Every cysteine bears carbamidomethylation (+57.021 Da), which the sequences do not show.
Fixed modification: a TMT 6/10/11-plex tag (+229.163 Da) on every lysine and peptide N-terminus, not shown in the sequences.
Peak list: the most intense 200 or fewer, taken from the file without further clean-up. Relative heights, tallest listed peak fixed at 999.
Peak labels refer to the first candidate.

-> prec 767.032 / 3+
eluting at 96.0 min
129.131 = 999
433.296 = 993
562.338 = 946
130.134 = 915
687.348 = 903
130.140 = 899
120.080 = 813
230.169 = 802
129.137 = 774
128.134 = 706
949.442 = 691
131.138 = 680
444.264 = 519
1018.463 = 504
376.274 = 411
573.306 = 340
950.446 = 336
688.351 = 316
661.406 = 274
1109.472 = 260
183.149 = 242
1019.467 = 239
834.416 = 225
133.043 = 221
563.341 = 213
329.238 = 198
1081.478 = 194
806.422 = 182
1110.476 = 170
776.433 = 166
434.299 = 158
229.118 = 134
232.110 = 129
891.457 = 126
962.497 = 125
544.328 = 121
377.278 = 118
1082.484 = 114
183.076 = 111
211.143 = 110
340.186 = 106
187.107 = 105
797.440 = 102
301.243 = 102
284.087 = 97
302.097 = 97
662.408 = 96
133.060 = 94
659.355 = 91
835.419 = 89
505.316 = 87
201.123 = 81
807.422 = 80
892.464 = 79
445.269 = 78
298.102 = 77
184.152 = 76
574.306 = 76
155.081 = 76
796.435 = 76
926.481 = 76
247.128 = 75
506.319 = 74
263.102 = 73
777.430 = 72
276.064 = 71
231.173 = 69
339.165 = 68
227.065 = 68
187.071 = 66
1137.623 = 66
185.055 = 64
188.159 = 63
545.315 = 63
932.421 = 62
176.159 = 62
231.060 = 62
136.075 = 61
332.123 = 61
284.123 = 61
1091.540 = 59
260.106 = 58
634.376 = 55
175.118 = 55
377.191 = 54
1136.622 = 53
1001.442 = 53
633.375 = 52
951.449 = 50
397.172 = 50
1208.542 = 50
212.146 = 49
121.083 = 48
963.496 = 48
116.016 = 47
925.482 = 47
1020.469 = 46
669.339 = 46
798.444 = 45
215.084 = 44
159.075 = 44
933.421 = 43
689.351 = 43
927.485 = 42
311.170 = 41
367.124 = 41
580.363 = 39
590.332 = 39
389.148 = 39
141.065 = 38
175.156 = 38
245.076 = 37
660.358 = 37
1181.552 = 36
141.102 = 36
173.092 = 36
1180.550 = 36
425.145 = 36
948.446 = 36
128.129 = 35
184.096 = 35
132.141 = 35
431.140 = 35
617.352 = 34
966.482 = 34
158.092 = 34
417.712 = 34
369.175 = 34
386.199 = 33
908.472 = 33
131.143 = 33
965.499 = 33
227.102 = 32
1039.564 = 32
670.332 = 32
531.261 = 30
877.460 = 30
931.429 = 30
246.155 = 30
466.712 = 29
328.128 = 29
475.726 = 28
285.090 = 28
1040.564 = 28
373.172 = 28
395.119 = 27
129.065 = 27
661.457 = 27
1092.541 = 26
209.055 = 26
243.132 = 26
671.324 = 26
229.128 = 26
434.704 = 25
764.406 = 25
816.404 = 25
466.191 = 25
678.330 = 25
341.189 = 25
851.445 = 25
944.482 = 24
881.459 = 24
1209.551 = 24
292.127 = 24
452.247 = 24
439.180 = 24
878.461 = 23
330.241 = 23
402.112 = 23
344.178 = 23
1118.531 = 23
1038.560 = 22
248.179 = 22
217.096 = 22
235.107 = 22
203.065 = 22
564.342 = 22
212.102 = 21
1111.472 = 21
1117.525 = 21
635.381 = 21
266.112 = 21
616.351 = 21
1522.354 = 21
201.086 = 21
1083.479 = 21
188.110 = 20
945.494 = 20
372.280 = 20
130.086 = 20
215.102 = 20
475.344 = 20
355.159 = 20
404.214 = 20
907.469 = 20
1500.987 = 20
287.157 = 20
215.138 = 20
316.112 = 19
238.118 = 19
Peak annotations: 376.27 is y1 +K; 433.30 is y2 +G; 562.34 is y3 +E; 661.41 is y4 +V; 776.43 is y5 +D; 891.46 is y6 +D; 962.50 is y7 +A; 1091.54 is y8 +E; 329.24 is b1 +V; 444.26 is b2 +D; 573.31 is b3 +E; 687.35 is b4 +N; 834.42 is b5 +F; 949.44 is b6 +D; 1109.47 is b7 +C; 1208.54 is b8 +V; 544.33 is y3-H2O; 944.48 is y7-H2O; 669.34 is b4-H2O; 816.40 is b5-H2O; 931.43 is b6-H2O; 932.42 is b6-NH3; 301.24 is a1; 545.32 is a3; 659.36 is a4; 806.42 is a5; 1081.48 is a7; 1180.55 is a8; 159.08 is int AD-CO; 173.09 is int EA-CO; 183.08 is int EA-H2O; 187.07 is int AD; 187.11 is int DV-CO; 201.09 is int EA; 201.12 is int VE-CO; 203.07 is int DD-CO; 215.10 is int DV; 227.07 is int DE-H2O; 229.12 is int VE; 231.06 is int DD; 232.11 is int CV-CO; 235.11 is int FD-CO; 245.08 is int DE; 260.11 is int CV; 263.10 is int FD; 276.06 is int DC; 298.10 is int EAD-H2O; 302.10 is int ADD; 316.11 is int EAD; 389.15 is int CVE; 431.14 is int EADD; 120.08 is immonium F; 133.04 is immonium C(cam); 230.17 is intact tag; 128.13 is reporter ion; 128.13 is reporter ion; 129.13 is reporter ion; 129.14 is reporter ion; 130.13 is reporter ion; 130.14 is reporter ion; 131.14 is reporter ion; 131.14 is reporter ion; 121.08 is immonium F isotope; 132.14 is reporter ion isotope; 188.11 is int DV-CO isotope; 231.17 is intact tag isotope; 330.24 is b1 isotope; 377.28 is y1 isotope; 434.30 is y2 isotope; 445.27 is b2 isotope; 563.34 is y3 isotope; 564.34 is y3 2nd isotope; 574.31 is b3 isotope; 660.36 is a4 isotope; 662.41 is y4 isotope; 688.35 is b4 isotope; 689.35 is b4 2nd isotope; 777.43 is y5 isotope; 807.42 is a5 isotope; 835.42 is b5 isotope; 892.46 is y6 isotope; 933.42 is b6-NH3 isotope; 945.49 is y7-H2O isotope; 950.45 is b6 isotope; 951.45 is b6 2nd isotope; 963.50 is y7 isotope; 1082.48 is a7 isotope; 1083.48 is a7 2nd isotope; 1092.54 is y8 isotope; 1110.48 is b7 isotope; 1111.47 is b7 2nd isotope; 1181.55 is a8 isotope; 1209.55 is b8 isotope
Ranking:
1. VDENFDCVEADDVEGK | 99%
Formula: C91[13C]8H153N21[15N]2O37S
Theoretical neutral mass: 2298.0728 Da
Share of listed intensity explained: 78%
Bond coverage: 15 of 15
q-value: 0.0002
Measured neutral mass: 2298.074 Da
Residues whose order the peaks leave open: none

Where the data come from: In terms of species, the sample is from Homo sapiens. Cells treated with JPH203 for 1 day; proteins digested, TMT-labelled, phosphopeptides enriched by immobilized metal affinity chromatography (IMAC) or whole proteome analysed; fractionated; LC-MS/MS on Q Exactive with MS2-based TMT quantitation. Recorded for this sample: strain: KKU-213; material: biliary tract cancer cells; extract: whole proteome. The proteins underwent trypsin digestion. Data were collected on Q Exactive.